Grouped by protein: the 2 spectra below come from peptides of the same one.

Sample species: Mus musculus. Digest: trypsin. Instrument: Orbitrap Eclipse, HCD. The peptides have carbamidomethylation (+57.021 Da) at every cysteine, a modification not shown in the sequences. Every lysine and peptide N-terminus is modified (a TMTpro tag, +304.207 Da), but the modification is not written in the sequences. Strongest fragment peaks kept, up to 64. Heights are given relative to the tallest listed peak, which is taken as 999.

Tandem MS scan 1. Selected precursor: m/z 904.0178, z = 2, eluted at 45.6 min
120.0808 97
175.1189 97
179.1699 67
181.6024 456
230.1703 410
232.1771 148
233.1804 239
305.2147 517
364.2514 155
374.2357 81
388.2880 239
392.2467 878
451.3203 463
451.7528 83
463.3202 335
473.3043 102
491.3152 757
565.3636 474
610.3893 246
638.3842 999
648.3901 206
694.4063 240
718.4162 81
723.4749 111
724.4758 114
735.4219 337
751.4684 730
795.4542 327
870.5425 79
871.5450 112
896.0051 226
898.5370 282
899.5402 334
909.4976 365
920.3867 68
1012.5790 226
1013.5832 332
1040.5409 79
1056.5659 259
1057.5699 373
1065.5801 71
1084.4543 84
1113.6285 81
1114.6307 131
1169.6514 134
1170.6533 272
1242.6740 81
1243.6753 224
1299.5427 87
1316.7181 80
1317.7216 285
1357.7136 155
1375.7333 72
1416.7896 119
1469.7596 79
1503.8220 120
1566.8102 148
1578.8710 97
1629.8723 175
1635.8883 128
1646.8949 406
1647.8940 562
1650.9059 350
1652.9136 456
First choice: SVFLFNTENK [secure, 99%]
Fragment ions:
| m/z | ion |
|---|---|
| 120.08 | immonium F |
| 305.21 | cleaved tag |
| 364.25 | a1 |
| 392.25 | b1 |
| 451.32 | y1 |
| 463.32 | a2 |
| 473.30 | b2-H2O |
| 491.32 | b2 |
| 565.36 | y2 |
| 610.39 | a3 |
| 638.38 | b3 |
| 694.41 | y3 |
| 723.47 | a4 |
| 751.47 | b4 |
| 795.45 | y4 |
| 870.54 | a5 |
| 898.54 | b5 |
| 909.50 | y5 |
| 1012.58 | b6 |
| 1056.57 | y6 |
| 1113.63 | b7 |
| 1169.65 | y7 |
| 1242.67 | b8 |
| 1316.72 | y8 |

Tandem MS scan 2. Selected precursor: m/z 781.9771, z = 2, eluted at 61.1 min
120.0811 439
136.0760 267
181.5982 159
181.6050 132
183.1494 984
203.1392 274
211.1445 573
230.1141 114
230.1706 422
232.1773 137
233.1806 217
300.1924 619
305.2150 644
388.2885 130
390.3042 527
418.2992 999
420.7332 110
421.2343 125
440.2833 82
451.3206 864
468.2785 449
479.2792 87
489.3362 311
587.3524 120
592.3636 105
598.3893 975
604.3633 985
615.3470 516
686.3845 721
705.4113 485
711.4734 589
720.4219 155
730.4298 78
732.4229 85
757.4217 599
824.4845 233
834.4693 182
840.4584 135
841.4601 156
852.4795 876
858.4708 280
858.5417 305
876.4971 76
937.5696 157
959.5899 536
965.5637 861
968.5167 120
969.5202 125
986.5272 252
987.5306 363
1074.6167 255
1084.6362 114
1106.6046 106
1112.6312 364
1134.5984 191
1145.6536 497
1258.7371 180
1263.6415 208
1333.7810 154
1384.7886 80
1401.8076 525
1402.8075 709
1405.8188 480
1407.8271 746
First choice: IADTFLFK [secure, 99%]
Fragment ions:
| m/z | ion |
|---|---|
| 120.08 | immonium F |
| 305.22 | cleaved tag |
| 390.30 | a1 |
| 418.30 | b1 |
| 451.32 | y1 |
| 489.34 | b2 |
| 598.39 | y2 |
| 604.36 | b3 |
| 705.41 | b4 |
| 711.47 | y3 |
| 824.48 | a5 |
| 834.47 | b5-H2O |
| 852.48 | b5 |
| 858.54 | y4 |
| 937.57 | a6 |
| 959.59 | y5 |
| 965.56 | b6 |
| 1074.62 | y6 |
| 1084.64 | a7 |
| 1112.63 | b7 |
| 1145.65 | y7 |

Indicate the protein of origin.
Isopentenyl-diphosphate Delta-isomerase 1 (Idi1, P58044).

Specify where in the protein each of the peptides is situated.
SVFLFNTENK (55-64), IADTFLFK (200-207).

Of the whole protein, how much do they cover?
The covered part amounts to 18 of 227 residues (8%).